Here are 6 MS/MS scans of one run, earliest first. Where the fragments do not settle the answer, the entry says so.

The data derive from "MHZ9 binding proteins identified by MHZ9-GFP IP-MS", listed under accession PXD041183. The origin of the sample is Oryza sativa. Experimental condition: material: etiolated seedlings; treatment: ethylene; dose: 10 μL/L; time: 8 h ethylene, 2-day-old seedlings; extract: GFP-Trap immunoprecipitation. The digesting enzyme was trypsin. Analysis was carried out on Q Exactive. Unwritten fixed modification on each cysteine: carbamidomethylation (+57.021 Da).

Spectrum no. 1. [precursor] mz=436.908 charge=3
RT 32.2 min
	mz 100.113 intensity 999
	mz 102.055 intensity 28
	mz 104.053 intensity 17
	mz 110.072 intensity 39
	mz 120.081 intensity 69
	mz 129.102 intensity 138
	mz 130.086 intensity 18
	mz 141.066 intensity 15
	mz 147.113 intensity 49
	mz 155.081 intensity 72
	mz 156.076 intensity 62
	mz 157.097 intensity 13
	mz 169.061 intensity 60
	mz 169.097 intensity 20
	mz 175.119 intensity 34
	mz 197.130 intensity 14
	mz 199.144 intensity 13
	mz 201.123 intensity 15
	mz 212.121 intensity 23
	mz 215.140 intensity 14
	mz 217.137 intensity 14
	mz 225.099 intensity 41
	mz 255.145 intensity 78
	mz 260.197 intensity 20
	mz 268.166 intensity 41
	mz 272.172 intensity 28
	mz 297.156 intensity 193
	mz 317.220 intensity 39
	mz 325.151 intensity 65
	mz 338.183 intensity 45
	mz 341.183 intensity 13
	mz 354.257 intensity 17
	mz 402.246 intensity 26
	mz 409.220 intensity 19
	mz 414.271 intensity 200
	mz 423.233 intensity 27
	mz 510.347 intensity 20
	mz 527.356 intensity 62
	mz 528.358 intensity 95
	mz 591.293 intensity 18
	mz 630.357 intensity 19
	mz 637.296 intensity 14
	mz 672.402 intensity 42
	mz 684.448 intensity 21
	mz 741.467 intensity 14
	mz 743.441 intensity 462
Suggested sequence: VTHAVLPGMVER
Estimated confidence: 90%
Taxon: Oryza sativa
Stretches of unproven order: V1-T2, V5-P7, G8-E11
Fragment assignments: y(1) at 175.119 | y(5) at 591.293 | b(2) at 201.123 | b(3) at 338.183 | b(4) at 409.220 | immonium E at 102.055 | immonium M at 104.053 | immonium H at 110.072

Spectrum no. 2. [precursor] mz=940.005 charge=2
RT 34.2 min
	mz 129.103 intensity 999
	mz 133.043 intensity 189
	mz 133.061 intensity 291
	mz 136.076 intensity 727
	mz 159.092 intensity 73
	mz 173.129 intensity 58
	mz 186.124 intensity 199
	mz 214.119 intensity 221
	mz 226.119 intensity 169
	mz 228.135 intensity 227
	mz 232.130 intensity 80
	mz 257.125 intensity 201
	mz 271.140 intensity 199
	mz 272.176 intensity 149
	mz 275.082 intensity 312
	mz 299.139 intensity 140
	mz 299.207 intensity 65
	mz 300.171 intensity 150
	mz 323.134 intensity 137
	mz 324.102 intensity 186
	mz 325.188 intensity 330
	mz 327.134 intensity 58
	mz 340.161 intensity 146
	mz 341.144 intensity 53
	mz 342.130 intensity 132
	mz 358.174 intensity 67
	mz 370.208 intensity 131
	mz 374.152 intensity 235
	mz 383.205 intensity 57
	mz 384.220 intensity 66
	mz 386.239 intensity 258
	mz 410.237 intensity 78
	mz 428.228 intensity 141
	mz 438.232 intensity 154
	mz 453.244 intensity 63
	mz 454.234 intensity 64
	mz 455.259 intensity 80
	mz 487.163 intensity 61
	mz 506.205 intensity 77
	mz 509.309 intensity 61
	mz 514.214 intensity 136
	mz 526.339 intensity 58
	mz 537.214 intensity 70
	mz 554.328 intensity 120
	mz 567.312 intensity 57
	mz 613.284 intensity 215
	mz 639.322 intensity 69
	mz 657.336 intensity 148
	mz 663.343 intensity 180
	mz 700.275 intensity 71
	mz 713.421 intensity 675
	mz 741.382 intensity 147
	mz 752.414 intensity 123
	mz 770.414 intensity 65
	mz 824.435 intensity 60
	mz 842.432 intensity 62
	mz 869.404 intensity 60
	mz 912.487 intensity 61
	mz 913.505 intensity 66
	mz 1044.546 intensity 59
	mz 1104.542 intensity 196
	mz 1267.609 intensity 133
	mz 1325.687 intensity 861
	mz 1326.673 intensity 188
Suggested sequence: AVGVNLPGGGAASSAAAAAPAAK
Estimated confidence: 60%
Fragment assignments: y(4) at 386.239 | y(17) at 1325.687 | y(17)(2+) at 663.343 | b(3) at 228.135 | b(6) at 554.328 | y(1)-18 at 129.103

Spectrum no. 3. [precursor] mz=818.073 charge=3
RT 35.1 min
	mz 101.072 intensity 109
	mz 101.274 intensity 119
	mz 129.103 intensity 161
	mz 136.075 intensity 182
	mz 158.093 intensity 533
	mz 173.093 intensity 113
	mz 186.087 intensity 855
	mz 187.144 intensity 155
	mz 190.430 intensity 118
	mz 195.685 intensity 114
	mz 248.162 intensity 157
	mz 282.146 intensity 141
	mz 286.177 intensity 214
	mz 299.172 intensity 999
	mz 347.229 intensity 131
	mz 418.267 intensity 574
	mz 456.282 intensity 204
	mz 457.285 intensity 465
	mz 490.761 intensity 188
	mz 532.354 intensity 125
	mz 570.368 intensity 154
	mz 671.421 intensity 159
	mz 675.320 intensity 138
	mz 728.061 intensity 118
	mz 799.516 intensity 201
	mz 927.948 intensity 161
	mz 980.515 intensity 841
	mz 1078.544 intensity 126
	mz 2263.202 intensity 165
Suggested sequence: NAIIWGNHSSTQYPDVNHATVK
Estimated confidence: 90%
Taxon: Oryza sativa
Stretches of unproven order: N1-A2, I4-W5, G6-Y13, P14-H18, T20-K22
Fragment assignments: y(3) at 347.229 | y(4) at 418.267 | y(9) at 980.515 | y(9)(2+) at 490.761 | y(17)(2+) at 927.948 | b(2) at 186.087 | b(3) at 299.172 | y(1)-18 at 129.103 | b(3)-17 at 282.146 | a(2) at 158.093 | int(AT) at 173.093 | immonium Q at 101.072 | immonium Y at 136.075

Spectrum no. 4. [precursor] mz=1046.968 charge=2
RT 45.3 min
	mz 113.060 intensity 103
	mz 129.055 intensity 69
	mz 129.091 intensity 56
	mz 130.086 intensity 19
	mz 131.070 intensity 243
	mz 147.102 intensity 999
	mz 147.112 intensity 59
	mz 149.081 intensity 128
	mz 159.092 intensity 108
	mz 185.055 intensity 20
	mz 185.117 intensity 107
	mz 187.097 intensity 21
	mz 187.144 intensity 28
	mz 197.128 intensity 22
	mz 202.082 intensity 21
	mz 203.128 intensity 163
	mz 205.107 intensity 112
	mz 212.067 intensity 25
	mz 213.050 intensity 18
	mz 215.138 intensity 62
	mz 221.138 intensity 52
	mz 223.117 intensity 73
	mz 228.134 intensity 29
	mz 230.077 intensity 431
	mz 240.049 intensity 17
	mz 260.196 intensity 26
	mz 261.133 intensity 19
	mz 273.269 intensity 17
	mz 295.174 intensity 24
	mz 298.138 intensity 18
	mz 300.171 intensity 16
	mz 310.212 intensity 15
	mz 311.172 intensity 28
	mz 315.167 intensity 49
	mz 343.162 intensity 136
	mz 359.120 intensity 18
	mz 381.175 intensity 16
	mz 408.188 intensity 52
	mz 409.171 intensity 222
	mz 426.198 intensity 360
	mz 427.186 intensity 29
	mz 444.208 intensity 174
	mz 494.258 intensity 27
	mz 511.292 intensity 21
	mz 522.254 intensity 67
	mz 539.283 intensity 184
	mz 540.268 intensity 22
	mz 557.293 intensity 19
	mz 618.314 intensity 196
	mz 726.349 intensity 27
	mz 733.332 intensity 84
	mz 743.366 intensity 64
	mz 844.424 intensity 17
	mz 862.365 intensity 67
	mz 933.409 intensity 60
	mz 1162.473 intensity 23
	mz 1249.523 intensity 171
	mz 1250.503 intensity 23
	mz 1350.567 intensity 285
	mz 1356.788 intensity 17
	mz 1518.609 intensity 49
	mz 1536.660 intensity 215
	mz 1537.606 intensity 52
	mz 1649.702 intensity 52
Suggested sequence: DNLTLWTSDNAEDGGDEIK
Estimated confidence: 99%
Taxon: Oryza sativa
Stretches of unproven order: D1-N2, D9-N10, G14-E17
Fragment assignments: y(1) at 147.112 | y(2) at 260.196 | y(6) at 618.314 | y(7) at 733.332 | y(8) at 862.365 | y(9) at 933.409 | y(11) at 1162.473 | y(12) at 1249.523 | y(13) at 1350.567 | y(14) at 1536.660 | y(15) at 1649.702 | b(2) at 230.077 | b(3) at 343.162 | b(4) at 444.208 | b(5) at 557.293 | b(6) at 743.366 | b(7) at 844.424 | y(1)-17 at 130.086 | y(14)-18 at 1518.609 | b(2)-18 at 212.067 | b(2)-17 at 213.050 | b(4)-18 at 426.198 | b(4)-17 at 427.186 | b(5)-18 at 539.283 | b(5)-17 at 540.268 | b(6)-17 at 726.349 | a(2) at 202.082 | a(3) at 315.167 | int(LT-28) at 187.144 | int(LT-18) at 197.128 | int(LT) at 215.138 | int(NL) at 228.134 | int(LW) at 300.171 | int(EDGG) at 359.120 | immonium W at 159.092

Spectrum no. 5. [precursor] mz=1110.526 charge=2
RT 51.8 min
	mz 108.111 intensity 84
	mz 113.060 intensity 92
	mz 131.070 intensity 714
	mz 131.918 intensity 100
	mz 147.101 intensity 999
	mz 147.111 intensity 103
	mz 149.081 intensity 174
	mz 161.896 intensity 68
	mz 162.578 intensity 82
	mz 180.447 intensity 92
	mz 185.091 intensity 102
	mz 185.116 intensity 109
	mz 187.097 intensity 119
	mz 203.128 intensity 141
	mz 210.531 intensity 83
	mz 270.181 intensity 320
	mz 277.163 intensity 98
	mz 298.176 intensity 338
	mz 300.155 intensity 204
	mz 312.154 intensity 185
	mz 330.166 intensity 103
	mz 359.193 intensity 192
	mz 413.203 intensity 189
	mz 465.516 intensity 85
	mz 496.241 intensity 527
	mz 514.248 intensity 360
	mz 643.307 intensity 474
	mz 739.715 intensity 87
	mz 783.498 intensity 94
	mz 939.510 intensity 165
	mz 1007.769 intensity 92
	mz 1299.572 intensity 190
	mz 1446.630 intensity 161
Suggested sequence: [Acetyl]-AALDTFLFTSESVNEGHPDK
Estimated confidence: 90%
Taxon: Oryza sativa
Stretches of unproven order: A1-A2, F6-L7, T9-H17, P18-D19
Fragment assignments: y(1) at 147.111 | y(3) at 359.193 | y(12) at 1299.572 | y(13) at 1446.630 | b(2) at 185.091 | b(3) at 298.176 | b(4) at 413.203 | b(5) at 514.248 | b(5)-18 at 496.241 | b(6)-18 at 643.307 | a(3) at 270.181 | int(ALD) at 300.155 | int(LDT-18) at 312.154 | int(LDT) at 330.166

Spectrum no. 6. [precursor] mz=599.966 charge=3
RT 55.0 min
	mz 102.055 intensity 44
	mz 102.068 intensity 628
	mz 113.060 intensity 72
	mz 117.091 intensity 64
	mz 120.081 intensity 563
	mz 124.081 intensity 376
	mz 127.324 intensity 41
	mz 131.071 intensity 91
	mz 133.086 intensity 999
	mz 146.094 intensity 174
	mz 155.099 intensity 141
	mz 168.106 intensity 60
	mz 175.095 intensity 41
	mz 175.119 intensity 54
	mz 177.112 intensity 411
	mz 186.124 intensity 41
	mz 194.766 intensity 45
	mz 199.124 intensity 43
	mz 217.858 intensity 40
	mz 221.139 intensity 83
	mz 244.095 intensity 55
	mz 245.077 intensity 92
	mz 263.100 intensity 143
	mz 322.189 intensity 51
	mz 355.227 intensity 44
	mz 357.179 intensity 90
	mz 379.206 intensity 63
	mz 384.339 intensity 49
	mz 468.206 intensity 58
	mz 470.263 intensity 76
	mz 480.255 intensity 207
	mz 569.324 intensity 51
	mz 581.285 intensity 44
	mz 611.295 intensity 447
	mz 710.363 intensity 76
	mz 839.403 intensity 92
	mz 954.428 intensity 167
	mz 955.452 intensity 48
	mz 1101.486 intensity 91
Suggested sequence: QDGALLVFDEVMTGFR
Estimated confidence: 99%
Taxon: Oryza sativa
Stretches of unproven order: Q1-D2, G3-V7
Fragment assignments: y(1) at 175.119 | y(2) at 322.189 | y(3) at 379.206 | y(4) at 480.255 | y(5) at 611.295 | y(6) at 710.363 | y(7) at 839.403 | y(8) at 954.428 | y(9) at 1101.486 | b(2) at 244.095 | b(5)-17 at 468.206 | b(6)-17 at 581.285 | int(DGAL) at 357.179 | immonium E at 102.055 | immonium F at 120.081